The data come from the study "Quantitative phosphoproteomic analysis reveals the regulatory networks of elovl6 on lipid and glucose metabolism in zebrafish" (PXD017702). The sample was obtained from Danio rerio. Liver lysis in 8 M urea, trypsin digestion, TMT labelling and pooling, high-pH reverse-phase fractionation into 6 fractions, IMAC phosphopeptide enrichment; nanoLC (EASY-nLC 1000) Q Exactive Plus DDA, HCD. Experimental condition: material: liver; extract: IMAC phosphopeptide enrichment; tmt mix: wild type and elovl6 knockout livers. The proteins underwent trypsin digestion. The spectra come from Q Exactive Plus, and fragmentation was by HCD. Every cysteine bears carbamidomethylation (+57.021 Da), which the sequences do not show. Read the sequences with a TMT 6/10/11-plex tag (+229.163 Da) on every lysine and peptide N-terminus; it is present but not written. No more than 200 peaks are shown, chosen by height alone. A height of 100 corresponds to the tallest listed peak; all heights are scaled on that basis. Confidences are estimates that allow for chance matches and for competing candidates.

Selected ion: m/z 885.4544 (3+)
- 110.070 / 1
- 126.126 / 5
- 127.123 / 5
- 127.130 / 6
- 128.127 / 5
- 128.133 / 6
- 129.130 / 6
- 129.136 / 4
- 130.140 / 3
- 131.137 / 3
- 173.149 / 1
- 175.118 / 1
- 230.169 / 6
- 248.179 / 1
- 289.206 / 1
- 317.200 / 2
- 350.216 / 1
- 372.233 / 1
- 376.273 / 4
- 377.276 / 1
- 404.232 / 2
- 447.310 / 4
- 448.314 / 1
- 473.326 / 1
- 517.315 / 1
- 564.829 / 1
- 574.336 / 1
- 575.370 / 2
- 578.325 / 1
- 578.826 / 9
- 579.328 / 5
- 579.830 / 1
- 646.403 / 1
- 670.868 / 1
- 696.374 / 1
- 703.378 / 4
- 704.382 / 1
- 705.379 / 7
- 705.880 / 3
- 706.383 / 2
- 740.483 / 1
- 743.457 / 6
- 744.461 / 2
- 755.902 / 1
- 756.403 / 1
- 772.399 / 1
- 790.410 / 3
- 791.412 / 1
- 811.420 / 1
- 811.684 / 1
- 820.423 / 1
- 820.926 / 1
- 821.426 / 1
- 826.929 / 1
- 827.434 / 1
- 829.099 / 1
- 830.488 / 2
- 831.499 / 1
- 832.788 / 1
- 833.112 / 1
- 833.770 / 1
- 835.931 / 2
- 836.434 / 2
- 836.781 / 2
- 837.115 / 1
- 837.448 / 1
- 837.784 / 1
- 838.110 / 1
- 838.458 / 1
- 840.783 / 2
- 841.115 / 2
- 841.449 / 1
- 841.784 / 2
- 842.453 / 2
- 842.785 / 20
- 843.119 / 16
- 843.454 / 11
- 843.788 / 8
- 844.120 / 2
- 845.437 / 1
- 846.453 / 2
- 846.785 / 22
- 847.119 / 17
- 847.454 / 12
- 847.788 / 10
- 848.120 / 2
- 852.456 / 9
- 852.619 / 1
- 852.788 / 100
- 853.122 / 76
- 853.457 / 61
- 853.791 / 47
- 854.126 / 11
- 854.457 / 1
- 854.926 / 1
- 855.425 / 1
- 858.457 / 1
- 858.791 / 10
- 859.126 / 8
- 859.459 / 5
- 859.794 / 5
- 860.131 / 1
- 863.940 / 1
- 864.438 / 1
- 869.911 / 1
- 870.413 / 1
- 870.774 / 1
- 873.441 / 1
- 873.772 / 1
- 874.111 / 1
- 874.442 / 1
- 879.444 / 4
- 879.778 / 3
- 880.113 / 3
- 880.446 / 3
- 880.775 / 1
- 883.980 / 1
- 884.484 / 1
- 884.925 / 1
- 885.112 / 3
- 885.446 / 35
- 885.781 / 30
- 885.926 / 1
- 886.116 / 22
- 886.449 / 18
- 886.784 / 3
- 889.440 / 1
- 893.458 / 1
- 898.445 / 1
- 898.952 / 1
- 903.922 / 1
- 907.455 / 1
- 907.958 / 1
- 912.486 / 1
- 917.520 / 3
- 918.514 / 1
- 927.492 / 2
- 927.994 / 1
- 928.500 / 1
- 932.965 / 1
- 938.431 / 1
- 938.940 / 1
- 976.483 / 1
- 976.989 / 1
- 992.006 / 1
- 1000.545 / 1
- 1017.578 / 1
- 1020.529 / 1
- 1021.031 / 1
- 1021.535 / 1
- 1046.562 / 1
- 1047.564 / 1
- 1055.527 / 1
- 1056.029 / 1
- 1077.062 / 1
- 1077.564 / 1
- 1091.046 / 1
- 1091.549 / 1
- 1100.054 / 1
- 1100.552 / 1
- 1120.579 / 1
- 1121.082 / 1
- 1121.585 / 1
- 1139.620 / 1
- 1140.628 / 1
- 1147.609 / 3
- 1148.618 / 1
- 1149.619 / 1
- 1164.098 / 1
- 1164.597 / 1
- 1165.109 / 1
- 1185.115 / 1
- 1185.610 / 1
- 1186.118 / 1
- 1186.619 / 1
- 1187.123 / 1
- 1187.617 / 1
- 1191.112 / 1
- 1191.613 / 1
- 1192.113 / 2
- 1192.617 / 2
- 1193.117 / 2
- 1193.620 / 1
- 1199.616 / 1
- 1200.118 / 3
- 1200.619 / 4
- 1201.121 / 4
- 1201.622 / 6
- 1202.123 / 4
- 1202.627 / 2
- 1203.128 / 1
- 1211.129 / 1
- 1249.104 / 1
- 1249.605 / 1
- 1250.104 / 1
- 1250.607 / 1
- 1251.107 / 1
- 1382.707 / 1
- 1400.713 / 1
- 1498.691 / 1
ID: SSLGESPLRPSS[Phospho]TESSPAQAK, probability 90%; else SSLGESPLRPS[Phospho]STESSPAQAK, probability 5%
The doubt is over which residue is modified.
PTMs: phosphorylation on S12; Calculated monoisotopic mass: 2653.3366 Da; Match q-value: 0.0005; Species: Danio rerio; Neutral mass: 2653.341 Da; Order not shown by the fragments: P7-L8, P10-S11
What each peak is, assuming the first: 376.273 = y1 | 447.310 = y2 | 575.370 = y3 | 646.403 = y4 | 743.457 = y5 | 372.233 = y5++ | 830.488 = y6 | 917.520 = y7 | 1046.562 = y8 | 1147.609 = y9 | 1498.691 = y12 | 932.965 = y15++ | 976.483 = y16++ | 317.200 = b1 | 404.232 = b2 | 517.315 = b3 | 574.336 = b4 | 703.378 = b5 | 790.410 = b6 | 1000.545 = b8 | 578.826 = b9++ | 670.868 = b11++ | 1400.713 = y12-H3PO4 | 927.492 = y16-H3PO4++ | 992.006 = y17-H3PO4++ | 1020.529 = y18-H3PO4++ | 1077.062 = y19-H3PO4++ | 1120.579 = y20-H3PO4++ | 772.399 = b6-H2O | 1139.620 = b9-NH3 | 705.379 = b12-H3PO4++ | 755.902 = b13-H3PO4++ | 820.423 = b14-H3PO4++ | 863.940 = b15-H3PO4++ | 903.922 = b15-H2O++ | 907.455 = b16-H3PO4++ | 1055.527 = b19-H3PO4++ | 1091.046 = b20-H3PO4++ | 289.206 = a1 | 852.788 = p-H3PO4+++ | 879.444 = p-H2O+++ | 885.446 = p+++ | 230.169 = whole tag | 126.126 = tag reporter | 127.123 = tag reporter | 127.130 = tag reporter | 128.127 = tag reporter | 128.133 = tag reporter | 129.130 = tag reporter | 129.136 = tag reporter | 130.140 = tag reporter | 131.137 = tag reporter | 377.276 = y1 isotope | 448.314 = y2 isotope | 579.328 = b9++ isotope | 579.830 = b9++ 2nd isotope | 704.382 = b5 isotope | 705.880 = b12-H3PO4++ isotope | 706.383 = b12-H3PO4++ 2nd isotope | 744.461 = y5 isotope | 756.403 = b13-H3PO4++ isotope | 791.412 = b6 isotope | 820.926 = b14-H3PO4++ isotope | 821.426 = b14-H3PO4++ 2nd isotope | 831.499 = y6 isotope | 853.122 = p-H3PO4+++ isotope | 853.457 = p-H3PO4+++ 2nd isotope | 853.791 = p-H3PO4+++ 3rd isotope | 864.438 = b15-H3PO4++ isotope | 879.778 = p-H2O+++ isotope | 880.113 = p-H2O+++ 2nd isotope | 880.446 = p-H2O+++ 3rd isotope | 885.781 = p+++ isotope | 886.116 = p+++ 2nd isotope | 886.449 = p+++ 3rd isotope | 907.958 = b16-H3PO4++ isotope | 927.994 = y16-H3PO4++ isotope | 928.500 = y16-H3PO4++ 2nd isotope | 976.989 = y16++ isotope | 1021.031 = y18-H3PO4++ isotope | 1021.535 = y18-H3PO4++ 2nd isotope | 1047.564 = y8 isotope | 1056.029 = b19-H3PO4++ isotope | 1077.564 = y19-H3PO4++ isotope | 1091.549 = b20-H3PO4++ isotope | 1121.082 = y20-H3PO4++ isotope | 1121.585 = y20-H3PO4++ 2nd isotope | 1140.628 = b9-NH3 isotope | 1148.618 = y9 isotope | 1149.619 = y9 2nd isotope